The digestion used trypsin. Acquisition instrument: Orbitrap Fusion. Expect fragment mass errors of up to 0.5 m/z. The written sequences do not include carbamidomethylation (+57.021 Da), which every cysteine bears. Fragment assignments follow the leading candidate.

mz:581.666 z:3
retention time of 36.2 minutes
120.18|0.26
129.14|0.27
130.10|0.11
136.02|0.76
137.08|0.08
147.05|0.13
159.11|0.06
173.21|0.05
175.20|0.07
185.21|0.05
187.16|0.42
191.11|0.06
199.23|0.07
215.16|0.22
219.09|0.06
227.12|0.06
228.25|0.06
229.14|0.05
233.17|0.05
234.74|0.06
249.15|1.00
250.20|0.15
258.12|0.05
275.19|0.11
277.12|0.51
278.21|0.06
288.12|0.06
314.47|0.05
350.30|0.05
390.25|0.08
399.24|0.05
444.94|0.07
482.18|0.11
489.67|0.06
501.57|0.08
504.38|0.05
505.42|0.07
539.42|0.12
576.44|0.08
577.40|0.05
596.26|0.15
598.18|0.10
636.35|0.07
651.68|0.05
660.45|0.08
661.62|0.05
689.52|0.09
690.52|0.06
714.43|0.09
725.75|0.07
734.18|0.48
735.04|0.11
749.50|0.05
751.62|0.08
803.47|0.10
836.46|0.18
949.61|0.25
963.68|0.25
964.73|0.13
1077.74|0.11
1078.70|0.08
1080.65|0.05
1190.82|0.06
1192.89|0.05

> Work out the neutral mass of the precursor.
It comes to 1741.976 Da, via (m/z − 1.00728) × 3.

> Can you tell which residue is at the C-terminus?
Lysine (K).

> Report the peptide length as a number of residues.
Peptide length = 14 residues.

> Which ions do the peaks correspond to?
147.05: y1 +K
275.19: y2 +K
751.62: y6
963.68: y8 +PD
482.18: y8^2
1077.74: y9 +N
539.42: y9^2
1190.82: y10 +I
596.26: y10^2
660.45: y11^2 +E
734.18: y12^2 +F
277.12: b2 +YI
258.12: y2-17
249.15: a2
129.14: y1-18 or y2-18^2
120.18: imm F
136.02: imm Y
964.73: y8 isotope
1078.70: y9 isotope

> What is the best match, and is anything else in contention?
YIFEINPDHILIKK
Probability: 99%

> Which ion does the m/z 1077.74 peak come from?
The signal at m/z 1077.74 corresponds to y9, namely the last 9 residues (NPDHILIKK), charge 1+.

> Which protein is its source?
Chaperone protein HtpG (htpG, P57555), residues 566 to 579.